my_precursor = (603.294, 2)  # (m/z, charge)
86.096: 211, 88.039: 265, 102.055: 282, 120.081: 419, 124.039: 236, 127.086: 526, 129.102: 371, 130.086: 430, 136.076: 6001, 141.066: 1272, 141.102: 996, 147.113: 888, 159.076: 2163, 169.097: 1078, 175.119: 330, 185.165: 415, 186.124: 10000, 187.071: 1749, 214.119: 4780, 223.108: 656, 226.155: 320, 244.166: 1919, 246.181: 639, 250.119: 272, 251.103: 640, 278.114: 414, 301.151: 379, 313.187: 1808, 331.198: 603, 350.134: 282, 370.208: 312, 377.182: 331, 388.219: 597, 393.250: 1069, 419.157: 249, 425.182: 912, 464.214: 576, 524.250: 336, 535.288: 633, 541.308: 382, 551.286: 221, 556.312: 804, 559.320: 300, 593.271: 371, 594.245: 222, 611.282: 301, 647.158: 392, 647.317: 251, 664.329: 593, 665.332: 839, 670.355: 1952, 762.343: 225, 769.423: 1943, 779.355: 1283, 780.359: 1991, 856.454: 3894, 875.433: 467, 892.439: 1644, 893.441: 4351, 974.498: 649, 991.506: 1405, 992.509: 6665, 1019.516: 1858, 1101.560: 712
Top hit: GEYSVNYFVK (prob. 99%)
Backbone bonds with an ion: 8 of 9 | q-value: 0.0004 | Measured neutral mass: 1204.573 Da | Order not shown by the fragments: G1-E2
Peak identities: immonium E 102.06; immonium F 120.08; y1-H2O 129.10; y1-NH3 130.09; immonium Y 136.08; y1 147.11; a2 159.08; b2 187.07; y2 246.18; int SVN 301.15; b3 350.13; int VNY 377.18; y3 393.25; b4-H2O 419.16; int NYF 425.18; int YSVN 464.21; int VNYF 524.25; y4 556.31; y5 670.36; y6 769.42; y7 856.45; y8 1019.52
Likely also present: NVVLDEFGSPK (2+, m/z 602.81): b2 214.12; y2 244.17; b3 313.19; y3 331.20; y4 388.22; y5 535.29; y6 664.33; y7 779.36; y8 892.44; y9 991.51

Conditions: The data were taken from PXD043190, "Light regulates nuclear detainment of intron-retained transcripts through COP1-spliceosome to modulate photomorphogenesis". Organism(s): Arabidopsis thaliana. Sample conditions: genotype: DCS3 overexpression (HA tag); treatment: immunoprecipitation bait DCS3 (HA tag). Enzymatic digestion was performed using trypsin. Which instrument and fragmentation? Orbitrap Fusion and HCD.